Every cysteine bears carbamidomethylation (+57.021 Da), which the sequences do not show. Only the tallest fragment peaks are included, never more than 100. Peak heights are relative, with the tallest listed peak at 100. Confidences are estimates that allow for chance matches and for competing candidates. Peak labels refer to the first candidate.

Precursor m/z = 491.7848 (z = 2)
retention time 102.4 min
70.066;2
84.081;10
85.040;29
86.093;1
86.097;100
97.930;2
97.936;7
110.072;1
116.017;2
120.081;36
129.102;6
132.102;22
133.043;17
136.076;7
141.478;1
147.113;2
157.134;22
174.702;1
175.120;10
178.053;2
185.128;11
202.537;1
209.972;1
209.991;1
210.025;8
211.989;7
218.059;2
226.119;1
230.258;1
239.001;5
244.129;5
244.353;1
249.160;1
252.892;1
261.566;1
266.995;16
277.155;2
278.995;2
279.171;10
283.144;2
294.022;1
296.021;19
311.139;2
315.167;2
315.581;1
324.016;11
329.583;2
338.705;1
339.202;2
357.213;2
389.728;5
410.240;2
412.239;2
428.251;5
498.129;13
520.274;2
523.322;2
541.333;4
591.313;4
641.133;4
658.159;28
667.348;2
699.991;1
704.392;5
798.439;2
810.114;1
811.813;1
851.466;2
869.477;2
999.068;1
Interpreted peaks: 132.102 = y1, 279.171 = y2, 798.439 = y6, 869.477 = y7, 185.128 = b2, 428.251 = b4, 541.333 = b5, 704.392 = b6, 851.466 = b7, 410.240 = b4-H2O, 523.322 = b5-H2O, 157.134 = a2, 244.129 = DK internal, 249.160 = LY-CO internal, 277.155 = LY internal, 283.144 = YF-CO internal, 311.139 = YF internal, 315.167 = ADK internal, 357.213 = DKL internal, 520.274 = DKLY internal, 84.081 = immonium K-NH3, 86.097 = immonium L/I, 120.081 = immonium F, 136.076 = immonium Y
Suggested sequence: LADKLYFL (0.99)
Modifications: none
Monoisotopic mass: 981.5535 Da
Error: +1.6 ppm
Explained intensity: 53%
Bond coverage: 6 of 7
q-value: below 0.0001
Measured neutral mass: 981.555 Da
Residues whose order the peaks leave open: D3-K4

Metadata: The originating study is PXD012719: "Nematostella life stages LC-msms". This one is from Nematostella vectensis. The proteins were cleaved with trypsin. Recorded with HCD fragmentation (instrument: Q Exactive).